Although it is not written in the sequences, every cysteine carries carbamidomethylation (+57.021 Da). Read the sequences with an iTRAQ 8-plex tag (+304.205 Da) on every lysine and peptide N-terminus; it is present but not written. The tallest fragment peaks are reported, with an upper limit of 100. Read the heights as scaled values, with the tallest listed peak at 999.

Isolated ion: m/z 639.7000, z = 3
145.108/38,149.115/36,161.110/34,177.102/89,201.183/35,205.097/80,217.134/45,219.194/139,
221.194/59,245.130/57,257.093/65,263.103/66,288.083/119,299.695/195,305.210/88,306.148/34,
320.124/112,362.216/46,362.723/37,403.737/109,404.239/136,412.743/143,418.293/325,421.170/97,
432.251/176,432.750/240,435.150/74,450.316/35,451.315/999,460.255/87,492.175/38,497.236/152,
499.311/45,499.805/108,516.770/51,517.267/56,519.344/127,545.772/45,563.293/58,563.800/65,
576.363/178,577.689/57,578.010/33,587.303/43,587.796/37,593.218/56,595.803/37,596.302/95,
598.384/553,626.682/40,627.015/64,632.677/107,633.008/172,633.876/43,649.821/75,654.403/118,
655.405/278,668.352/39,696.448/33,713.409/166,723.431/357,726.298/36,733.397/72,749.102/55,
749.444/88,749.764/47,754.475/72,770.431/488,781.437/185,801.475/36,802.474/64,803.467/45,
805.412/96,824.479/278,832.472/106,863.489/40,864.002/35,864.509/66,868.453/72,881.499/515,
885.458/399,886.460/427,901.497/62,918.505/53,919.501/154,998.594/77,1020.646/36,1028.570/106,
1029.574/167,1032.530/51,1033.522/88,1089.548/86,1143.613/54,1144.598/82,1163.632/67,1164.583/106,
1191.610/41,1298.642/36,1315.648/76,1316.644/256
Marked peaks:
m/z 451.32: y1 +K
m/z 598.38: y2 +F
m/z 299.70: y2++
m/z 655.41: y3 +G
m/z 754.48: y4 +V
m/z 998.59: y6 +PF
m/z 499.81: y6++
m/z 733.40: b4
m/z 832.47: b5 +V
m/z 919.50: b6 +S
m/z 1163.63: b8 +PF
m/z 901.50: b6-H2O
m/z 305.21: cleaved tag
Rank 1: EALDVSPFVGFK [very high]
Modified residues: only the fixed ones
Theoretical neutral mass: 1916.0869 Da
Error: -4.5 ppm
Intensity explained: 24%
Cleavages seen: 7 of 11
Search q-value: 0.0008
Observed mass: 1916.078 Da
Residues whose order the peaks leave open: E1-D4, P7-F8

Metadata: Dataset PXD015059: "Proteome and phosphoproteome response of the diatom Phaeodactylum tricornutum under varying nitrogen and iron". In terms of species, the sample is from Phaeodactylum tricornutum. Conditions of this sample: material: cells. Digested with trypsin. For these measurements the instrument was LTQ Orbitrap Velos.